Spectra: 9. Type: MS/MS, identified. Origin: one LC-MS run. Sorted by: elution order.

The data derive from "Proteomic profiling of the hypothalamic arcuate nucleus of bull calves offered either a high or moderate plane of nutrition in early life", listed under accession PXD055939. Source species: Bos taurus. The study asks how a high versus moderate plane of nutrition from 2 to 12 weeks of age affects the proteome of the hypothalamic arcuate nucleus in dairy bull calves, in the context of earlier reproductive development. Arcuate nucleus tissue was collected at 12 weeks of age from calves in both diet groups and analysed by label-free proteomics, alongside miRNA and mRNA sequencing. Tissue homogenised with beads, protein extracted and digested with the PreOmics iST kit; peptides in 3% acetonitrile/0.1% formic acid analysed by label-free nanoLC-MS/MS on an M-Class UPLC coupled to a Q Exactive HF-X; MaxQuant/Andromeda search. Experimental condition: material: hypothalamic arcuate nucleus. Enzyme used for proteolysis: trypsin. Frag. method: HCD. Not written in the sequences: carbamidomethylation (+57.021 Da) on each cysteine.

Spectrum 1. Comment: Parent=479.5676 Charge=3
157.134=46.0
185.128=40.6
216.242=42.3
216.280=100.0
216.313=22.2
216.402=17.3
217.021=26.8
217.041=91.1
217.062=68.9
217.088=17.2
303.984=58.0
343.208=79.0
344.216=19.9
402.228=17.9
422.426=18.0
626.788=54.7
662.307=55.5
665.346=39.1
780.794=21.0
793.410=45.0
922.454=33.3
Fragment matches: 157.134 is a2; 185.128 is b2; 343.208 is y3; 626.788 is y13^2; 662.307 is y14^2; 665.346 is y6; 793.410 is y8; 922.454 is y9
Best candidate: IAGGSEEGAGQHPAR
Reliability: 0.90

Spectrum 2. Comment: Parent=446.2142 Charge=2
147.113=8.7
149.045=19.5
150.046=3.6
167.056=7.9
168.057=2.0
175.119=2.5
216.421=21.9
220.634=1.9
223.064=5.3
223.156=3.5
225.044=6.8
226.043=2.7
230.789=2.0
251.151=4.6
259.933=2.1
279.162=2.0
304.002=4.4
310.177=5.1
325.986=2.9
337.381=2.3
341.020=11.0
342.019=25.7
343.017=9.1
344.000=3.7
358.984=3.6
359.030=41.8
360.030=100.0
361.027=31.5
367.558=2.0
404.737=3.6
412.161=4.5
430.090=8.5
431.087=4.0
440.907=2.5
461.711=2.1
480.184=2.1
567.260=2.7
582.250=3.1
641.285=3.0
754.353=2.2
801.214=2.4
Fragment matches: 147.113 is y1; 223.156 is a2; 251.151 is b2; 310.177 is y2; 582.250 is b5; 641.285 is y5; 754.353 is y6
Best candidate: HLDSEYK
Reliability: 0.90

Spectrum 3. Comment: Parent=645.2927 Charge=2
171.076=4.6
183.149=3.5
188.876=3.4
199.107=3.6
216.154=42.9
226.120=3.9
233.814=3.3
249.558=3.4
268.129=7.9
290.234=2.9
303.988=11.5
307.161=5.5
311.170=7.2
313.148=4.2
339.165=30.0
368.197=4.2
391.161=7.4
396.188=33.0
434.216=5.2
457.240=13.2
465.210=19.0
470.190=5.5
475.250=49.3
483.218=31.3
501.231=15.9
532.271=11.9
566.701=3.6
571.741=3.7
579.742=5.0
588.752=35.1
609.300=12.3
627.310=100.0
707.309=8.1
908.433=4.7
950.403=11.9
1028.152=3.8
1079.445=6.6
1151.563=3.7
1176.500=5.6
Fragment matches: 183.149 is a2; 434.216 is y3; 579.742 is y10-18^2; 588.752 is y10^2; 707.309 is y6; 950.403 is y8; 1079.445 is y9; 1176.500 is y10
Best candidate: IPENESADVCR
Reliability: 0.99

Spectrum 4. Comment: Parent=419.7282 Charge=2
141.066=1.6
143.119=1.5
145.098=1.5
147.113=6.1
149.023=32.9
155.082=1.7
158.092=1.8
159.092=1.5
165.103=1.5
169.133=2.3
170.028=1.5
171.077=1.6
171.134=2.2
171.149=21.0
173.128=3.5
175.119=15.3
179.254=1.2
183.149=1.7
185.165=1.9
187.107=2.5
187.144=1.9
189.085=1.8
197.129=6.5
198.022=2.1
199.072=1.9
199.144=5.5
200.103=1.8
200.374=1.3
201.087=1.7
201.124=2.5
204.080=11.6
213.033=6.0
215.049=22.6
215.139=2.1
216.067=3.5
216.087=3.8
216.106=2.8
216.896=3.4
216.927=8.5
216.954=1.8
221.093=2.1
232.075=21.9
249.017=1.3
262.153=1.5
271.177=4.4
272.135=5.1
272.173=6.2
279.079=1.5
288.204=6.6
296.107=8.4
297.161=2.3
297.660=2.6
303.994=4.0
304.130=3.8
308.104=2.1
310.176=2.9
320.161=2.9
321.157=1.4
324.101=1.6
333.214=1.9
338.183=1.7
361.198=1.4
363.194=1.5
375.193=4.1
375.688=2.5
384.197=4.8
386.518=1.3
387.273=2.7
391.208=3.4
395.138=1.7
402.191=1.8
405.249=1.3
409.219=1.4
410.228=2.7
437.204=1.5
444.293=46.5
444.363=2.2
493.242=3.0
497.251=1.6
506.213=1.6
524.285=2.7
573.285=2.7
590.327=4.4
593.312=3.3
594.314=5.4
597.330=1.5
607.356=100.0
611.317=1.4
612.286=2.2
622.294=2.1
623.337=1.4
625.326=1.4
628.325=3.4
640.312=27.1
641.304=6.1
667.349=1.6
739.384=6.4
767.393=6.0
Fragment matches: 147.113 is y1; 171.149 is a2; 199.144 is b2; 333.214 is y3; 493.242 is y4; 640.312 is y5; 739.384 is y6
Best candidate: VVFCSVK
Reliability: 0.90
Another precursor seems to contribute: ACYGVLR (2+, m/z 419.72): 175.119 is y1; 232.075 is b2; 288.204 is y2; 387.273 is y3; 395.138 is b3; 444.293 is y4; 607.356 is y5; 767.393 is y6

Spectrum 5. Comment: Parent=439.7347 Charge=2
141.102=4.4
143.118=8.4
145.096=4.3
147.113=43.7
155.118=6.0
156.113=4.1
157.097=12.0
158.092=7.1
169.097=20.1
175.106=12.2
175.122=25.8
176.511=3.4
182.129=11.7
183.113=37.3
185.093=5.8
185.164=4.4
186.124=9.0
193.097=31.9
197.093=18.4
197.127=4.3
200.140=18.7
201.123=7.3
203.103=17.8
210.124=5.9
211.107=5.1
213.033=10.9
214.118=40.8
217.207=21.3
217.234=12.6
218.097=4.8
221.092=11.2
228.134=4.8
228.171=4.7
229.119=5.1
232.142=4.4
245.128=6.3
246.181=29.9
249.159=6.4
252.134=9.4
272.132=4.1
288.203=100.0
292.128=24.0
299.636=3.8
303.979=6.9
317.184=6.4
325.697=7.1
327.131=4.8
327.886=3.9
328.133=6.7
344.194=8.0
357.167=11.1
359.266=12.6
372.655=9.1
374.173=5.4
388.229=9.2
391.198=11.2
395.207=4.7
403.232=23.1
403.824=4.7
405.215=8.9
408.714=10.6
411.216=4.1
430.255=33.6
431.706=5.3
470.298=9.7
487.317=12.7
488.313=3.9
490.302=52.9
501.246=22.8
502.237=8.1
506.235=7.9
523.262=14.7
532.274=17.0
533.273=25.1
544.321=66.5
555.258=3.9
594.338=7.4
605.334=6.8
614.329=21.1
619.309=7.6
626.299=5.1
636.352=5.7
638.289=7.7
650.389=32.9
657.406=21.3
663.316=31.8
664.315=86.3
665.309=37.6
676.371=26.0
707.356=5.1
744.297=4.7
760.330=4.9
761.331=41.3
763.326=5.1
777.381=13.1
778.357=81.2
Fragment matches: 147.113 is y1; 175.106 is a2; 185.093 is b2-18; 203.103 is b2; 228.171 is y2-18; 246.181 is y2; 490.302 is y4; 605.334 is y5; 676.371 is y6
Best candidate: TTADPFVK
Reliability: 0.90

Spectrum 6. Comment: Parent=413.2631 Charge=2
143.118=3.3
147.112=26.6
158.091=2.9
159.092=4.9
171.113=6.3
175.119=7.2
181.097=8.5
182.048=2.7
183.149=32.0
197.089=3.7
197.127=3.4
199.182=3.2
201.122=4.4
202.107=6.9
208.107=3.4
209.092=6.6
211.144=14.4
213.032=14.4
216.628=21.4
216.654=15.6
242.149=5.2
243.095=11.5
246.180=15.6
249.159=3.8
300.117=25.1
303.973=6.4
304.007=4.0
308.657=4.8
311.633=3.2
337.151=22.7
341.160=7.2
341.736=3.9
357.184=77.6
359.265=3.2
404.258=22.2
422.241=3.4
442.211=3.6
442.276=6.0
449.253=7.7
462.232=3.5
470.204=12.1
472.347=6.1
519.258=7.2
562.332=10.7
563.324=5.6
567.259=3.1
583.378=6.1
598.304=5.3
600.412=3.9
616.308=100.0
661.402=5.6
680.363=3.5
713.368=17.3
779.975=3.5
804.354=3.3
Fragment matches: 147.112 is y1; 208.107 is b2-18; 209.092 is b2-17; 246.180 is y2; 337.151 is b3-17; 359.265 is y3; 404.258 is p-18^2; 449.253 is b4-18; 472.347 is y4; 562.332 is b5-18; 563.324 is b5-17; 583.378 is y5-17; 600.412 is y5; 661.402 is b6-18
Best candidate: QPQLIVK
Reliability: 0.95

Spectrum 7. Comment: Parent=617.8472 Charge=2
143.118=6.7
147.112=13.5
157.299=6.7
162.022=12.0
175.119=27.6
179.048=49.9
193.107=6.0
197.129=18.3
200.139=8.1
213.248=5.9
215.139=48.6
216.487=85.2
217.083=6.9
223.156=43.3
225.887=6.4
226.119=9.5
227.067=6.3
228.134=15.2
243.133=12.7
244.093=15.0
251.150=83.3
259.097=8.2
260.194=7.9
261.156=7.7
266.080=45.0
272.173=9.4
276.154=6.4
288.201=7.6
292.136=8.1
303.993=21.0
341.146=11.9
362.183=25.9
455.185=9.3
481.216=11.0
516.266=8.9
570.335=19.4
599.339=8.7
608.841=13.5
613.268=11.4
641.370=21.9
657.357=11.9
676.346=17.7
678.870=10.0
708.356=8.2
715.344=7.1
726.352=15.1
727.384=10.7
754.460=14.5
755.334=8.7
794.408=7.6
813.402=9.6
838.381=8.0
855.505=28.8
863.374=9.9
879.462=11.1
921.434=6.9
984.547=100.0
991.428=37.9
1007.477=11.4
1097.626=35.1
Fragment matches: 175.119 is y1; 223.156 is a2; 226.119 is int. AGP; 251.150 is b2; 288.201 is y2; 362.183 is b3-18; 570.335 is y5; 608.841 is p-18^2; 641.370 is y6; 754.460 is y7; 855.505 is y8; 984.547 is y9; 1097.626 is y10
Best candidate: HLETLAGPQIR
Reliability: 0.99

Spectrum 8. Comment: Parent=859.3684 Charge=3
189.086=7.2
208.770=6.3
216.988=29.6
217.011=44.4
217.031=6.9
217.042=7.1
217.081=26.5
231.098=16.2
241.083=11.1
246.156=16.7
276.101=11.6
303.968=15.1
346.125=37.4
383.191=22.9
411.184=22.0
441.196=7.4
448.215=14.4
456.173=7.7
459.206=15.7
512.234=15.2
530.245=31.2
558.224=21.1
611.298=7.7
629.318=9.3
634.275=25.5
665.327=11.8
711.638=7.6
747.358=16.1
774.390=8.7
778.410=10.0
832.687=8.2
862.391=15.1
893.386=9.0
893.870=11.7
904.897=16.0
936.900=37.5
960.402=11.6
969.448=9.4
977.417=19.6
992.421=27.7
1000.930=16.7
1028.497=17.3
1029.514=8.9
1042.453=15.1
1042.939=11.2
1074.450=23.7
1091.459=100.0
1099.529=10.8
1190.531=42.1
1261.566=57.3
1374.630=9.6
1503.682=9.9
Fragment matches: 231.098 is a2; 241.083 is b2-18; 411.184 is b4-18; 512.234 is b5-64; 558.224 is b5-18; 665.327 is y5; 778.410 is y6; 893.386 is y14^2; 904.897 is y15-64^2; 936.900 is y15^2; 992.421 is y16-17^2; 1000.930 is y16^2; 1028.497 is y8; 1042.453 is y17-64^2; 1074.450 is y17^2; 1099.529 is y9
Best candidate: EEGLM(+15.99)QSCNQM(+15.99)HASYLFQQDK
Reliability: 0.90

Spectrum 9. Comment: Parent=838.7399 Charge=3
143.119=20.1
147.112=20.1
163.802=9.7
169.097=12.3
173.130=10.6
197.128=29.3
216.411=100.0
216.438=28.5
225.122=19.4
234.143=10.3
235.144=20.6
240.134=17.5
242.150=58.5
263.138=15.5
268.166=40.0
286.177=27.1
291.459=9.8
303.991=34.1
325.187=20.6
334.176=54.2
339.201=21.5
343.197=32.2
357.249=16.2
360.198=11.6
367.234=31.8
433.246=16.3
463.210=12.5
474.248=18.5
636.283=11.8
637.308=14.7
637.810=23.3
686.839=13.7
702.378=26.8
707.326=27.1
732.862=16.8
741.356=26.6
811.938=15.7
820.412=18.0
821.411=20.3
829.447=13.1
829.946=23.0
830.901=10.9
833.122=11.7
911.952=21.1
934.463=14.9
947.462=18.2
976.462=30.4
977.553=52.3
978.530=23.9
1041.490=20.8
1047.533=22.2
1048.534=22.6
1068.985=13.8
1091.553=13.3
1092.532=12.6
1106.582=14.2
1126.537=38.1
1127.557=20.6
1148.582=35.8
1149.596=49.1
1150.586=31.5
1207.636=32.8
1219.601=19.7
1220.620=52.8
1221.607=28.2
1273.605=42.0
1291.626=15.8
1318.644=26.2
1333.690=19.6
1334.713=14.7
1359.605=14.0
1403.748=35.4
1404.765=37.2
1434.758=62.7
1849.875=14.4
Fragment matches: 143.119 is a2; 147.112 is y1; 334.176 is b3; 357.249 is y3; 433.246 is b4; 702.378 is y13^2; 977.553 is y9; 1041.490 is y19^2; 1106.582 is y10; 1207.636 is y11; 1403.748 is y13
Best candidate: GIYVMESDDTPVTEPDLSHAPIK
Reliability: 0.90
Another precursor seems to contribute: LQTLATNLLASEASDK (2+, m/z 837.95): 242.150 is b2; 343.197 is b3; 636.283 is y6; 1047.533 is y10; 1148.582 is y11